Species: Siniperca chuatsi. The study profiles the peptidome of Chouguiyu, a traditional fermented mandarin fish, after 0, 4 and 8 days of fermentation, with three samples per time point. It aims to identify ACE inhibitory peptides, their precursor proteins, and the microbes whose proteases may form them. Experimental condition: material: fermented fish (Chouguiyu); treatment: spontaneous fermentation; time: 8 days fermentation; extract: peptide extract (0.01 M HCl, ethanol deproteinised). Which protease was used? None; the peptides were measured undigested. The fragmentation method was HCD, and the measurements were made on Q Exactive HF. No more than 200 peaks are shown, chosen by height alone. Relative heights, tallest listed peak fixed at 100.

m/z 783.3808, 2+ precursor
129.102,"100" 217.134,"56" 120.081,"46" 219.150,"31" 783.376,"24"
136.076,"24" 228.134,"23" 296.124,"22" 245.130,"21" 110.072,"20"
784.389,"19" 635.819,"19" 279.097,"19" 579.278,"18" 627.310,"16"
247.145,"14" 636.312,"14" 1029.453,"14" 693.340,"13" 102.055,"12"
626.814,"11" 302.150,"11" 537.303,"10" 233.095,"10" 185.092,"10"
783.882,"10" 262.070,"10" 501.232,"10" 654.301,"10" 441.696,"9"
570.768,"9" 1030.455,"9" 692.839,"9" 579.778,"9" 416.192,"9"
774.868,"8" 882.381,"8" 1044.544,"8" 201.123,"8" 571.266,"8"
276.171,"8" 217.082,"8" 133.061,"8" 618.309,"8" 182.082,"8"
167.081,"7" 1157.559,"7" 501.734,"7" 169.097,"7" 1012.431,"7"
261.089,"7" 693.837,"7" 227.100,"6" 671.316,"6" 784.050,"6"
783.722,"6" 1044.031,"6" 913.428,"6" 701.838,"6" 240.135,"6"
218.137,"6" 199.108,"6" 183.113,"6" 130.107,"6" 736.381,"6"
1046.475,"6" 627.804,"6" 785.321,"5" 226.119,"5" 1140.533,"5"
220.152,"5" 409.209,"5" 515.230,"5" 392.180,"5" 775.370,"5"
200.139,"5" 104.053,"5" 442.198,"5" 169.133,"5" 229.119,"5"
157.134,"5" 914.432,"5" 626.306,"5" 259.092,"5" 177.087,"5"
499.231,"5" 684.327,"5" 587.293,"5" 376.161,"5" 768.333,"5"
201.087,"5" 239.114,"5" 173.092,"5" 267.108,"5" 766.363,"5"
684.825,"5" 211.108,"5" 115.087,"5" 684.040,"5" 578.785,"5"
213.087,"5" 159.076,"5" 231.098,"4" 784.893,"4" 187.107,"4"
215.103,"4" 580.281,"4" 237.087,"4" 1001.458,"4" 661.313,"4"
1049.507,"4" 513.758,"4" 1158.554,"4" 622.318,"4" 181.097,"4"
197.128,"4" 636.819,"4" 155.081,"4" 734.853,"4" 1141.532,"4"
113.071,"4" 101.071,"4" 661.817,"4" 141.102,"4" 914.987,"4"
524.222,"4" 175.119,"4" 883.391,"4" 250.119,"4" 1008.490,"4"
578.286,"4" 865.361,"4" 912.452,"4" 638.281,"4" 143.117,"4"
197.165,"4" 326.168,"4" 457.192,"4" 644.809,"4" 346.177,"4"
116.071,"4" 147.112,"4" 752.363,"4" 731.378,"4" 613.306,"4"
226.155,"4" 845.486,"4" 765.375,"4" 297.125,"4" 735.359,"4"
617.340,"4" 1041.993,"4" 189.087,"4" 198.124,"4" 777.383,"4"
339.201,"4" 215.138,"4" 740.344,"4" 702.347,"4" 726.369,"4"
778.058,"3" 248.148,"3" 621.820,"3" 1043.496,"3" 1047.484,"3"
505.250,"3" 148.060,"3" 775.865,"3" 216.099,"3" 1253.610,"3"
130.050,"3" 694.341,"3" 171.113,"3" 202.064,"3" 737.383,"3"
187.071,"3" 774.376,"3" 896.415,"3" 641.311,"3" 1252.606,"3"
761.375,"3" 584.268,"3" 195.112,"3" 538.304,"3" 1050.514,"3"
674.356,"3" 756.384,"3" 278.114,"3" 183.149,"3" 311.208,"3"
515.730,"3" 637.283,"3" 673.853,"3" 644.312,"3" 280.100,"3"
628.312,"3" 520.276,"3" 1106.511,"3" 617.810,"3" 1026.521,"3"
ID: PFGNTHNNFKLNY, secure, 99%
Modifications: none
Formula: C72H100N20O20
Calculated monoisotopic mass: 1564.7423 Da
Error: +3.0 ppm
Matched intensity: 47%
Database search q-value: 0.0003
Protein match: creatine kinase (C7ASM1)
Protein positions: 2-14
Measured neutral mass: 1564.747 Da
Order taken from the database: none
Peak annotations: 110.07 = Imm-H | 120.08 = Imm-F | 136.08 = Imm-Y | 182.08 = y1 | 200.14 = int. LN-CO | 216.10 = int. NT | 217.13 = a2 | 218.14 = a2 isotope | 228.13 = int. LN | 239.11 = int. TH | 245.13 = b2 | 276.17 = int. FK | 278.11 = y2-H2O | 279.10 = y2-NH3 | 280.10 = y2-NH3 isotope | 296.12 = y2 | 297.13 = y2 isotope | 302.15 = b3 | 376.16 = b7-NH3++ | 392.18 = y3-NH3 | 409.21 = y3 | 416.19 = b4 | 441.70 = b8++ | 442.20 = b8++ isotope | 499.23 = b5-H2O | 515.23 = b9++ | 515.73 = b9++ isotope | 520.28 = y4-NH3 | 537.30 = y4 | 538.30 = y4 isotope | 570.77 = b10-NH3++ | 571.27 = b10-NH3++ isotope | 579.28 = b10++ | 579.78 = b10++ isotope | 580.28 = b10++ 2nd isotope | 626.31 = a6 | 626.81 = b11-H2O++ | 627.31 = b11-NH3++ | 635.82 = b11++ | 654.30 = b6 | 661.31 = y11++ | 661.82 = y11++ isotope | 684.33 = b12-NH3++ | 684.83 = b12-NH3++ isotope | 692.84 = b12++ | 693.34 = b12++ isotope | 693.84 = b12++ 2nd isotope | 694.34 = b12++ 3rd isotope | 734.85 = y12++ | 735.36 = y12++ isotope | 740.34 = a7 | 768.33 = b7 | 774.38 = parent-H2O++ | 774.87 = parent-NH3++ | 775.37 = parent-NH3++ isotope | 775.87 = parent-NH3++ 2nd isotope | 783.38 = parent++ | 783.88 = parent++ isotope | 865.36 = b8-NH3 | 882.38 = b8 | 883.39 = b8 isotope | 912.45 = y7 | 1001.46 = a9 | 1012.43 = b9-NH3 | 1029.45 = b9 | 1030.46 = b9 isotope | 1049.51 = y8 | 1050.51 = y8 isotope | 1140.53 = b10-NH3 | 1141.53 = b10-NH3 isotope | 1157.56 = b10 | 1158.55 = b10 isotope | 1253.61 = b11-NH3